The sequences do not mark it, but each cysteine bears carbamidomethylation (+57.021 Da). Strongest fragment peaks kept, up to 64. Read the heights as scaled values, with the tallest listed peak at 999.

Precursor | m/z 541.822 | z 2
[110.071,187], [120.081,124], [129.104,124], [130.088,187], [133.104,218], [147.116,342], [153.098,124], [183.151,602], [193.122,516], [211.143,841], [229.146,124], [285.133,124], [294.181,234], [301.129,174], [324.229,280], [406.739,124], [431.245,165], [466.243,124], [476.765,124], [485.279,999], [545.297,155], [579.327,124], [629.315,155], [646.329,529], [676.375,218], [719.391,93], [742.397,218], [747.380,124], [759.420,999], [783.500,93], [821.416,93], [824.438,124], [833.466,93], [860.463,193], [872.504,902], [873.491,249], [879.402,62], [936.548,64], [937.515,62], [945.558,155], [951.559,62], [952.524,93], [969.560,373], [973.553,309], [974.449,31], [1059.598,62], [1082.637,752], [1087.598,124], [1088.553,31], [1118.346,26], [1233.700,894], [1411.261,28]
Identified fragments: 294.181 [y2+] | 431.245 [y3+] | 646.329 [y5+] | 759.420 [y6+] | 872.504 [y7+] | 969.560 [y8+] | 485.279 [y8++] | 211.143 [b2+] | 324.229 [b3+] | 936.548 [b8+] | 129.104 [y1-H2O+] | 130.088 [y1-NH3+] | 629.315 [y5-NH3+] | 742.397 [y6-NH3+] | 951.559 [y8-H2O+] | 952.524 [y8-NH3+] | 476.765 [y8-NH3++] | 183.151 [a2+] | 1082.637 [precursor+] | 285.133 [internal-HF] | 466.243 [internal-LTNH] | 110.071 [imm(H)] | 120.081 [imm(F)]
Potential peptides:
* IPLLTNHFK, more likely than not, 65%
* LPLLTNHFK, less likely, 35%

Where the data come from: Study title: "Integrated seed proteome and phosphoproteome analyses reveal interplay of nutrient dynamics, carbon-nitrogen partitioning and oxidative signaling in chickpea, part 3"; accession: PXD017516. Sample source (organism): Cicer arietinum. Protein cleavage by trypsin. MS used: TripleTOF 6600.